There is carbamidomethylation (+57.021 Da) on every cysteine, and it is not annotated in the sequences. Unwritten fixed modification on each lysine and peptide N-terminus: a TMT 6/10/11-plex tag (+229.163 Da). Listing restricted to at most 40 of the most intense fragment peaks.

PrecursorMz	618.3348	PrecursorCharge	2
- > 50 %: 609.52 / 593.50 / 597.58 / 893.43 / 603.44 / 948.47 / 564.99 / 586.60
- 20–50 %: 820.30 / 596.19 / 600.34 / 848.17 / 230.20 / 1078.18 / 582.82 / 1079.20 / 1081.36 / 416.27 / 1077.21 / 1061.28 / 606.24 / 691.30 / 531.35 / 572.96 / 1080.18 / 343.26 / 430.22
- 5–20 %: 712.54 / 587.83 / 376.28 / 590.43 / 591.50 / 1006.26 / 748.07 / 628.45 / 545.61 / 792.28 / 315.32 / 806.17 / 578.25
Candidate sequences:
- LSTCEQLR [very strong]
Modifications: only the fixed ones; Calculated monoisotopic mass: 1234.6543 Da; Precursor error: +0.6 ppm; Share of listed intensity explained: 31%; Observed mass: 1234.655 Da; Order not shown by the fragments: L7-R8
Interpreted peaks: a1+ (315.32); b1+ (343.26); y3+ (416.27); b2+ (430.22); b3+ (531.35); p-H2O++ (609.52); b4+ (691.30); b5+ (820.30); y7+ (893.43); b6+ (948.47)

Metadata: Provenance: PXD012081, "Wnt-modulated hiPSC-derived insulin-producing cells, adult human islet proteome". The sample material stems from Homo sapiens. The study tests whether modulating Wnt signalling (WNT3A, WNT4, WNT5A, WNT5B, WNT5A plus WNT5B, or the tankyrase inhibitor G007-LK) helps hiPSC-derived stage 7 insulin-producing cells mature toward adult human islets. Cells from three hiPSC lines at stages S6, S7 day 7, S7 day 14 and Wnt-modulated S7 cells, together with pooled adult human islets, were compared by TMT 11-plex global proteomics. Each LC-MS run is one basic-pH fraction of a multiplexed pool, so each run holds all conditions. Conditions of this sample: run type: fraction series; material: hiPSC-derived pancreatic endocrine cells and adult pancreatic islets (mixed in TMT pool); extract: basic pH reversed-phase peptide fraction. The enzyme used for digestion was trypsin. These are CID spectra acquired on Orbitrap Fusion. The fragment scans are low resolution (about ±0.5 m/z).